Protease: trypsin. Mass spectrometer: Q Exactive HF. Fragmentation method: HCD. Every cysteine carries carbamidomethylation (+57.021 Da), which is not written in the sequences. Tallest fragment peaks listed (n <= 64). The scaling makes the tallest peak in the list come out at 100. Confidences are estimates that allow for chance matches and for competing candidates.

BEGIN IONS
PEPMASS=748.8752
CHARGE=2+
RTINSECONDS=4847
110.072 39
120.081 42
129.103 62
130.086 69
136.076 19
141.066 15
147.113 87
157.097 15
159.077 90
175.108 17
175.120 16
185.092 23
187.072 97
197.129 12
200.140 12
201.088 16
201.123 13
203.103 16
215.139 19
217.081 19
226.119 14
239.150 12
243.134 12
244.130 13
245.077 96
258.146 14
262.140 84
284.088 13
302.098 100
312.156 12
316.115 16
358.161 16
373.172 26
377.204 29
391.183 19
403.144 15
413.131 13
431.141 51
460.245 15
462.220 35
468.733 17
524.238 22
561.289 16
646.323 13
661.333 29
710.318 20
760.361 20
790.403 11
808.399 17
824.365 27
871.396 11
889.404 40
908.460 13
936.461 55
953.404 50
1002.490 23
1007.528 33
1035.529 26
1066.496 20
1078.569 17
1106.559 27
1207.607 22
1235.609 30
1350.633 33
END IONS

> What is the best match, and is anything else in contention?
VREFEFQVAEDK (0.99)

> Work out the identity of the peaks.
147.113 -> y1+, 262.140 -> y2+, 130.086 -> y1-NH3+, 129.103 -> y1-H2O+, 936.461 -> b7+, 120.081 -> imm F, 462.220 -> y4+, 1007.528 -> a8+, 1350.633 -> b11+, 1235.609 -> b10+, 661.333 -> b5+, 1106.559 -> b9+, 1035.529 -> b8+, 373.172 -> y3-H2O+, 1207.607 -> a10+, 391.183 -> y3+, 468.733 -> b7++, 808.399 -> b6+, 1078.569 -> a9+, 316.115 -> internal AED, 561.289 -> y5+, 244.130 -> y2-H2O+, 908.460 -> a7+, 239.150 -> b2-NH3+
Likely also present: DADEIENWM[+15.9949]TEK, 2+, precursor 748.82. Ions: 187.072 -> b2+, 302.098 -> b3+, 377.204 -> y3+, 431.141 -> b4+, 524.238 -> y4+, 710.318 -> y5+, 824.365 -> y6+, 953.404 -> y7+, 1066.496 -> y8+